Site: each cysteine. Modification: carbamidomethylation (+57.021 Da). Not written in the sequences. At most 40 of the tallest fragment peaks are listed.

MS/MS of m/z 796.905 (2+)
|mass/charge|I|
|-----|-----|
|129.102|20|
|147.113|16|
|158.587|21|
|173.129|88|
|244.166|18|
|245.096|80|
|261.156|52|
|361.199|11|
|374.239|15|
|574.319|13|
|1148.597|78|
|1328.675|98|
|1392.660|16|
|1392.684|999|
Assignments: {"y1 +K": 147.113, "y2 +N": 261.156, "y3 +L": 374.239, "y5 +AE": 574.319, "y10": 1148.597, "y12 +PM[Oxidation]": 1392.684, "y1-H2O": 129.102, "a2": 173.129, "PM[Oxidation] internal": 245.096}
Shortlist:
* TVPM[Oxidation]FNEALAELNK	fairly confident, 90%
Modifications: oxidation on M4; Calculated mass: 1591.7916 Da; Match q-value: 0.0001

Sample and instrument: Organism of origin: Escherichia coli. Recorded for this sample: strain: chi1488 (minicell-producing); material: minicells (cell poles); extract: anti-GFP pull-down of MS2-GFP-bound RNA, on-bead tryptic digest. Digestion protease: trypsin. The instrument was Q Exactive Plus. These are deconvoluted peaks, so an ion of higher charge, the precursor included, can appear at its 1+ m/z.